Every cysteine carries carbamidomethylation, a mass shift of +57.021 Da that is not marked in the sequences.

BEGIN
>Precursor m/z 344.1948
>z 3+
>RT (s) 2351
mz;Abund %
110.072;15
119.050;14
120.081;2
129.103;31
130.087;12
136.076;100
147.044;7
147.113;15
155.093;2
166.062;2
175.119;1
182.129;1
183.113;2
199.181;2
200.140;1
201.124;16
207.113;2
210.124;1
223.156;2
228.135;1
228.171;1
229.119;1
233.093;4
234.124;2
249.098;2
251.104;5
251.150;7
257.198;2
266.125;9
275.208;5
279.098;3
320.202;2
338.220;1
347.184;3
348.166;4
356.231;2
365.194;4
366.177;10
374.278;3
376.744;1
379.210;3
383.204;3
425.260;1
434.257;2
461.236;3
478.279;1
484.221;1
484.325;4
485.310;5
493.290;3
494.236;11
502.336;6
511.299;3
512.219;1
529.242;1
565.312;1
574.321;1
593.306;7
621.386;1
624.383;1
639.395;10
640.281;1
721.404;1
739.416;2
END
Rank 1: YDLHQVKK
Match confidence: 99%
Mods: none
Molecular formula: C47H75N13O13
Mass error: +1.8 ppm
Explained intensity: 79%
Bonds covered: 7 of 7
Protein's organism: Homo sapiens
Stretches of unproven order: none
Annotation: y1 +K (147.11), y2 +K (275.21), y3 +V (374.28), y4 +Q (502.34), y5 +H (639.40), y5(2+) (320.20), y6(2+) +L (376.74), y7(2+) +D (434.26), b2 +YD (279.10), b4 +LH (529.24), y1-H2O (129.10), y1-NH3 (130.09), y2-H2O (257.20), y4-H2O (484.33), y4-NH3 (485.31), a2 (251.10), int. QV-CO (200.14), int. DL-CO (201.12), int. LH-CO (223.16), int. QV (228.14), int. VK (228.17), int. DL (229.12), int. LH (251.15), int. HQ (266.13), int. QVK (356.23), int. HQV (365.19), int. DLH (366.18), int. LHQ (379.21), int. LHQV (478.28), int. HQVK (493.29), int. DLHQ (494.24), imm(H) (110.07), imm(Y) (136.08)

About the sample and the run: Taxonomy: Homo sapiens. Cleavage enzyme: trypsin. Fragmented using HCD.